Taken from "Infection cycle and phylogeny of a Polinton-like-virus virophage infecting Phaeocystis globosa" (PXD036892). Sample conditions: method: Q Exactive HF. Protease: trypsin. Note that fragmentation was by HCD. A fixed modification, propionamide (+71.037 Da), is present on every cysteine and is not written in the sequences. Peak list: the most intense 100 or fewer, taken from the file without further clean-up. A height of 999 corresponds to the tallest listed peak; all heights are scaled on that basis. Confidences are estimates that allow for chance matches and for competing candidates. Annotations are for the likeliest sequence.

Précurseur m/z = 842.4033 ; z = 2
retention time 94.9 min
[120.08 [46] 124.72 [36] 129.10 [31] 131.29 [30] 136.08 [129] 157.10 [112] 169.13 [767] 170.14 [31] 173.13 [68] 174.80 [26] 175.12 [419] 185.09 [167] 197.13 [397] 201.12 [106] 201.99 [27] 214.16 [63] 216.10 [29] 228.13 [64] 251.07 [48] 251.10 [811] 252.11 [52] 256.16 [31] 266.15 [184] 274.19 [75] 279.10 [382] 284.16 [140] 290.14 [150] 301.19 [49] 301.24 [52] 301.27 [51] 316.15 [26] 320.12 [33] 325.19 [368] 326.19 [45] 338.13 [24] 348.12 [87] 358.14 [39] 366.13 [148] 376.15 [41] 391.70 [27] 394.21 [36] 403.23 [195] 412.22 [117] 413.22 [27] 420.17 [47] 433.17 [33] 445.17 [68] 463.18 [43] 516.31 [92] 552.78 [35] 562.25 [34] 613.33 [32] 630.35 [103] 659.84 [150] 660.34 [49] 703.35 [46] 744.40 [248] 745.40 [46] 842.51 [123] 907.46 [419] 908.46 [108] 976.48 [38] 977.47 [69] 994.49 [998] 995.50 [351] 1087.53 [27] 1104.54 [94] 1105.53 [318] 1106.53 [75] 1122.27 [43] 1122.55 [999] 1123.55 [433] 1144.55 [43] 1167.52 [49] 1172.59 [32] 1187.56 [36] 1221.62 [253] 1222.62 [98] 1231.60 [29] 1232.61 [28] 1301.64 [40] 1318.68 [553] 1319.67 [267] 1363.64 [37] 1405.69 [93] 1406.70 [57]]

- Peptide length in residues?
  Residues: 14.

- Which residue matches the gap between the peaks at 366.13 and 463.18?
  The match is proline (P): gap 97.05, residue mass 97.05.

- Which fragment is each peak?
  175.12 y1 +R, 290.14 y2 +D, 403.23 y3 +L, 516.31 y4 +L, 630.35 y5 +N, 744.40 y6 +N, 907.46 y7 +Y, 994.49 y8 +S, 1122.55 y9 +Q, 1221.62 y10 +V, 1318.68 y11 +P, 659.84 y11++, 1405.69 y12 +S, 703.35 y12++, 279.10 b2 +DY, 366.13 b3 +S, 463.18 b4 +P, 562.25 b5 +V, 613.33 y5-NH3, 976.48 y8-H2O, 977.47 y8-NH3, 1104.54 y9-H2O, 1105.53 y9-NH3, 1301.64 y11-NH3, 348.12 b3-H2O, 445.17 b4-H2O, 251.10 a2, 338.13 a3, 157.10 SP-CO internal, 169.13 PV-CO internal, 185.09 SP internal, 197.13 PV internal, 216.10 QS internal, 228.13 VQ internal, 266.15 SPV-H2O internal, 284.16 SPV internal, 325.19 PVQ internal, 412.22 SPVQ internal, 136.08 imm Y, 170.14 PV-CO internal isotope, 252.11 a2 isotope, 326.19 PVQ internal isotope, 413.22 SPVQ internal isotope, 660.34 y11++ isotope, 745.40 y6 isotope, 908.46 y7 isotope, 995.50 y8 isotope, 1106.53 y9-NH3 isotope, 1123.55 y9 isotope, 1222.62 y10 isotope, 1319.67 y11 isotope, 1406.70 y12 isotope

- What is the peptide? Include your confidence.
  DYSPVQSYNNLLDR
Certainty: 0.99
Other contenders: none close

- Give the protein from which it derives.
  Photosystem I P700 chlorophyll a apoprotein A1 (psaA, G9FI90, Phaeocystis antarctica), residues 416 to 429; it is shared, with other genes numbering 1.

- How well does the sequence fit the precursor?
  Error in ppm: +1.2 (calculated m/z 842.4023).